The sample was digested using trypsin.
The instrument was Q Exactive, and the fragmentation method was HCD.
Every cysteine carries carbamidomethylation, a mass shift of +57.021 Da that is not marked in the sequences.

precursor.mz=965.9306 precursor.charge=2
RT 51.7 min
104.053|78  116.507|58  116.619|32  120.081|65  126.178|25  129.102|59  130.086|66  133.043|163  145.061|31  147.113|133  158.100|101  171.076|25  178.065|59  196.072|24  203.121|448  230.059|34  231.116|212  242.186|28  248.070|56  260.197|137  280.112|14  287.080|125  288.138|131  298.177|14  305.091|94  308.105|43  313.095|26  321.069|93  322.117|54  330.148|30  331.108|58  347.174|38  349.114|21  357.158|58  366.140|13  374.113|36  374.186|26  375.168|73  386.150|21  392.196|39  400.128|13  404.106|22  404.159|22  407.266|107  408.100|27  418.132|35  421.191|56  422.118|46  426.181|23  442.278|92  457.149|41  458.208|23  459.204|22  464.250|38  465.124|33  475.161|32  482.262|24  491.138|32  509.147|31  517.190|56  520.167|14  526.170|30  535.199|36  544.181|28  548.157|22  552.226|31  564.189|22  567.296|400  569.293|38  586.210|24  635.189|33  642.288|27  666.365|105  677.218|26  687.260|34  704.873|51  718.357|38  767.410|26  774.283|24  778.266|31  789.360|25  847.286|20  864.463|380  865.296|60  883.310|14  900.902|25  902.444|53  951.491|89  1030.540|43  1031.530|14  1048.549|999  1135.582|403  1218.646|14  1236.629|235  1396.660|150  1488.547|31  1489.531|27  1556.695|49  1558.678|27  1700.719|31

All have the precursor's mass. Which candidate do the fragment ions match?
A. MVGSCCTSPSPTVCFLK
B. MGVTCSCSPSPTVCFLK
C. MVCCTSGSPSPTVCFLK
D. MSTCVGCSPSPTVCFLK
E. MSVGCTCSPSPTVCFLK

(A)

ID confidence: 99%
Fragment assignments:
104.053,imm. M
120.081,imm. F
129.102,y1-H2O
130.086,y1-NH3
133.043,imm. C(cam)
145.061,GS internal
147.113,y1
203.121,a2
230.059,SC-H2O internal
231.116,b2
242.186,y2-H2O
248.070,SC internal
260.197,y2
280.112,CF-CO internal
287.080,GSC-H2O internal
288.138,b3
298.177,PTV internal
305.091,GSC internal
308.105,CF internal
321.069,CC internal
347.174,a4
357.158,b4-H2O
375.168,b4
404.106,CCT-H2O internal
404.159,VGSC internal
407.266,y3
408.100,SCC internal
421.191,CFL internal
422.118,CCT internal
458.208,PTVC internal
465.124,GSCC internal
482.262,PSPTV internal
509.147,SCCT internal
517.190,b5-H2O
535.199,b5
567.296,y4
642.288,PSPTVC internal
666.365,y5
677.218,b6-H2O
718.357,PTVCFL internal
767.410,y6
778.266,b7-H2O
864.463,y7
865.296,b8-H2O
883.310,b8
951.491,y8
1030.540,y9-H2O
1031.530,y9-NH3
1048.549,y9
1135.582,y10
1236.629,y11
1396.660,y12
1556.695,y13